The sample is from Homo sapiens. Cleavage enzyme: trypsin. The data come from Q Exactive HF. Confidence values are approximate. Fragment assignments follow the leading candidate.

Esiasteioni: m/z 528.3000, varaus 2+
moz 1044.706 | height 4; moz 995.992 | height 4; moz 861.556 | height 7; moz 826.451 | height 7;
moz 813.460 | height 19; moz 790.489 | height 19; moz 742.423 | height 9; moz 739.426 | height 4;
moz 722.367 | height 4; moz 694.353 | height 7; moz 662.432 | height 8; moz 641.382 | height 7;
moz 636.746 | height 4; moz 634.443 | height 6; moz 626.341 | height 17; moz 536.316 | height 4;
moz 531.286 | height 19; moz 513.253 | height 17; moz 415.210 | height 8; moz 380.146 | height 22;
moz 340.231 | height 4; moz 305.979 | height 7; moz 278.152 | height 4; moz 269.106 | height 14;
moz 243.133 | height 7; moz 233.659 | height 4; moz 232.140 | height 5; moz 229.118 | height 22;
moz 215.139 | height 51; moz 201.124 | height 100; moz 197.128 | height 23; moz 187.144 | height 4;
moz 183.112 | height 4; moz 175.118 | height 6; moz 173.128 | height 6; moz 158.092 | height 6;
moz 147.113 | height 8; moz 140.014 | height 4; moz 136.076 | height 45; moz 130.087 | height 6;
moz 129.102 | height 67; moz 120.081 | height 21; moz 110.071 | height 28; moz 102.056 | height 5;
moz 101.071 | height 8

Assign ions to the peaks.
m/z 147.113: y1 +K
m/z 278.152: y2 +M
m/z 415.210: y3 +H
m/z 742.423: y6 +TLL
m/z 813.460: y7 +A
m/z 243.133: b2 +EL
m/z 641.382: b6
m/z 129.102: y1-18
m/z 130.087: y1-17
m/z 102.056: a1
m/z 215.139: a2
m/z 110.071: Imm-H

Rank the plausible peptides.
ELATLLHMK - secure

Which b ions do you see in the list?
b2 and b6.

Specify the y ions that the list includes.
y1, y2, y3, y6 and y7.

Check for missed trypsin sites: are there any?
Missed cleavages: none.